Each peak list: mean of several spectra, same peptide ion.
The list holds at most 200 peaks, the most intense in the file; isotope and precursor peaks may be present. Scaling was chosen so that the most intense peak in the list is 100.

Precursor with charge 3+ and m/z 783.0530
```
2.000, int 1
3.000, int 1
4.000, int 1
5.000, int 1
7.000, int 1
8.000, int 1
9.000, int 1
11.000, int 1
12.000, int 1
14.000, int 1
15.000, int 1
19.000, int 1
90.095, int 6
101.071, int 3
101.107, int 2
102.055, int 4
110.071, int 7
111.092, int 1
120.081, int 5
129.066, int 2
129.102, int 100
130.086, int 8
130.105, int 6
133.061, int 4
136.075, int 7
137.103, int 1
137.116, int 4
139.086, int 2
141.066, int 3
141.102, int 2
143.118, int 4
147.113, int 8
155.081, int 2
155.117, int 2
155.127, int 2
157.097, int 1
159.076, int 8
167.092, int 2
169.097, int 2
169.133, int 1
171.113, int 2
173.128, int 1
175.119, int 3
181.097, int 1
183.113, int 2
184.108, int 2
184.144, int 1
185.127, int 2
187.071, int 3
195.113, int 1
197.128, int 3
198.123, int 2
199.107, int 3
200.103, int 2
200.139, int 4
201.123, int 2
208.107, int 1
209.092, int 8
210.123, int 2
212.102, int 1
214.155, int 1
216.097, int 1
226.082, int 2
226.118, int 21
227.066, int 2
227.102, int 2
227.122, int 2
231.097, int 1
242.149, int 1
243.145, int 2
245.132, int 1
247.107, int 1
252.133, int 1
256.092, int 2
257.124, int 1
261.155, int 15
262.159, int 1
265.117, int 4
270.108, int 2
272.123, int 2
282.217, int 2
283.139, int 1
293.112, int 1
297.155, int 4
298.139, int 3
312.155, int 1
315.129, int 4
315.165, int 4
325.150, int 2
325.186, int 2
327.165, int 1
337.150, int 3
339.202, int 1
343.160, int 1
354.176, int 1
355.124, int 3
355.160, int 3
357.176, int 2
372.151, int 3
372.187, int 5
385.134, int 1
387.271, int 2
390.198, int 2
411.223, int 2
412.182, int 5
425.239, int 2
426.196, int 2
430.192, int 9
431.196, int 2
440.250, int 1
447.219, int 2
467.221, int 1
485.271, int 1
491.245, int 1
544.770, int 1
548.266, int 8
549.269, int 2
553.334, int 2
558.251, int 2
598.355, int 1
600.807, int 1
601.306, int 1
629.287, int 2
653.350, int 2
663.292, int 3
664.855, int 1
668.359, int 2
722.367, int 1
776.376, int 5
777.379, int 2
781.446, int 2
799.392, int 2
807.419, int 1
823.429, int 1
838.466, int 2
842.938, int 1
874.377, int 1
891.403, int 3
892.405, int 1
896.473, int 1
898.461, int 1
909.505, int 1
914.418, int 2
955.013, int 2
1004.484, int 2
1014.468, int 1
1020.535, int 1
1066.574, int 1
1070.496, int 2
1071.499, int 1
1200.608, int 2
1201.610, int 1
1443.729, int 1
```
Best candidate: DAKDQAGIDKIM(cam)IDLDGTENK
Probability correct: 0.80
Also possible: DAKDQAGIDK(cam)IMIDLDGTENK (0.15)
Same sequence; the site is what is uncertain.
Annotated peaks for the first candidate: y1 at 147.113 | y2 at 261.155 | y3 at 390.198 | y4 at 491.245 | y5 at 548.266 | y6 at 663.292 | y7 at 776.376 | y8 at 891.403 | y9 at 1004.484 | b2 at 187.071 | b3 at 315.165 | b4 at 430.192 | b5 at 558.251 | b6 at 629.287 | b8 at 799.392 | b9 at 914.418 | b15²⁺ at 842.938 | y1-H2O at 129.102 | y1-NH3 at 130.086 | y2-H2O at 243.145 | y3-H2O at 372.187 | y8-NH3 at 874.377 | b3-H2O at 297.155 | b3-NH3 at 298.139 | b4-H2O at 412.182 | a2 at 159.076 | int. AGI at 242.149 | int. QAG at 257.124 | int. DQA at 315.129 | int. AGID at 357.176 | int. DQAG at 372.151 | immonium Q at 101.071 | immonium K at 101.107 | immonium E at 102.055 | y1-H2O isotope at 130.105 | y2 isotope at 262.159 | b4 isotope at 431.196 | y5 isotope at 549.269 | y7 isotope at 777.379 | y8 isotope at 892.405

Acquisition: This one is from Escherichia coli. Which fragmentation method? HCD.